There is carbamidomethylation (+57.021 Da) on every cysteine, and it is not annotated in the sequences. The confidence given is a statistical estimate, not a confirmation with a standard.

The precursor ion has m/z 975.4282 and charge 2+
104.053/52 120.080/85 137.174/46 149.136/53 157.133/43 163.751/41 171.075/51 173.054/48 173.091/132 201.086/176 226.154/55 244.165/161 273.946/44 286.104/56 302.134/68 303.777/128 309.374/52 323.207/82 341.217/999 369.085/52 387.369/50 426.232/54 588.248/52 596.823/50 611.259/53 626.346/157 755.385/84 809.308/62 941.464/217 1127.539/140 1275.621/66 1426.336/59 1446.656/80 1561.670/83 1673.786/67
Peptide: AETSDGDFWWEGLDPPK
Confidence: very strong
Next best: none in contention
Chemical formula: C89H120N20O30; Mass error: -3.1 ppm; Cleavages seen: 10 of 16; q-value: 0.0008; Source protein: phosphoenolpyruvate carboxykinase (GTP) (LOC116303070, A0A6P8IMW7); Location: 384-400; Precursor neutral mass: 1948.842 Da; Residues whose order the peaks leave open: A1-E2, G6-F8, G12-D14, P16-K17
Peak identities: 244.165 (y2) | 341.217 (y3) | 626.346 (y6) | 755.385 (y7) | 941.464 (y8) | 1127.539 (y9) | 1446.656 (y12) | 1561.670 (y13) | 201.086 (b2) | 302.134 (b3) | 226.154 (y2-H2O) | 323.207 (y3-H2O) | 173.091 (a2) | 173.054 (internal-DG) | 120.080 (immonium F)

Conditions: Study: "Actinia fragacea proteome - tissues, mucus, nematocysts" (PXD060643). The sample material stems from Actinia fragacea. The sample: extract: SDT buffer protein extract, trypsin digest. The protease here was trypsin. Fragmentation by HCD; spectra measured on Q Exactive HF.